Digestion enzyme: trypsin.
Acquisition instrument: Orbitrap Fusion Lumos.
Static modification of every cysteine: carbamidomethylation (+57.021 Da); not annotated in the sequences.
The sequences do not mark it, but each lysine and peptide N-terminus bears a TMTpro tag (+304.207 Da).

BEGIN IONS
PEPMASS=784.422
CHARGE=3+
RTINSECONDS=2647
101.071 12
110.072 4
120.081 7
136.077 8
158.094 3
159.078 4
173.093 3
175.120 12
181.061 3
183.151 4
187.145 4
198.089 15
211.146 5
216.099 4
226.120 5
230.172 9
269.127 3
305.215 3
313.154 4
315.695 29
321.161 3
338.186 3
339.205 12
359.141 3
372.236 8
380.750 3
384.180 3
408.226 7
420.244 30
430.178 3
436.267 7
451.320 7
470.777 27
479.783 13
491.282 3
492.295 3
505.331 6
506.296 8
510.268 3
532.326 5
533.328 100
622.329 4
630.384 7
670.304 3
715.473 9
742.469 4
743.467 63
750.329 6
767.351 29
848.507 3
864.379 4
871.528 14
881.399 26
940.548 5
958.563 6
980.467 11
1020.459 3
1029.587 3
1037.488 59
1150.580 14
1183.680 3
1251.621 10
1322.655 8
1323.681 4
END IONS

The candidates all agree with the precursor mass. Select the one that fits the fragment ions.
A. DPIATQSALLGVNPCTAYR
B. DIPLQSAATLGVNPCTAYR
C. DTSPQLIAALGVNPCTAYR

DIPLQSAATLGVNPCTAYR, listed as B.

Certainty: very high, 99%
Annotation: 175.120 y1 | 338.186 y2 | 510.268 y4 | 670.304 y5 | 767.351 y6 | 384.180 y6^2+ | 881.399 y7 | 980.467 y8 | 1037.488 y9 | 1150.580 y10 | 1251.621 y11 | 1322.655 y12 | 420.244 b1 | 533.328 b2 | 630.384 b3 | 743.467 b4 | 871.528 b5 | 958.563 b6 | 1029.587 b7 | 158.094 y1-17 | 321.161 y2-17 | 750.329 y6-17 | 864.379 y7-17 | 1020.459 y9-17 | 940.548 b6-18 | 1183.680 b9-18 | 505.331 a2 | 715.473 a4 | 159.078 int SA | 173.093 int AT | 183.151 int IP-28 | 198.089 int QS-18 | 211.146 int IP | 216.099 int QS | 339.205 int PLQ | 359.141 int PCT | 430.178 int PCTA | 101.071 Imm-Q | 136.077 Imm-Y | 305.215 cleaved tag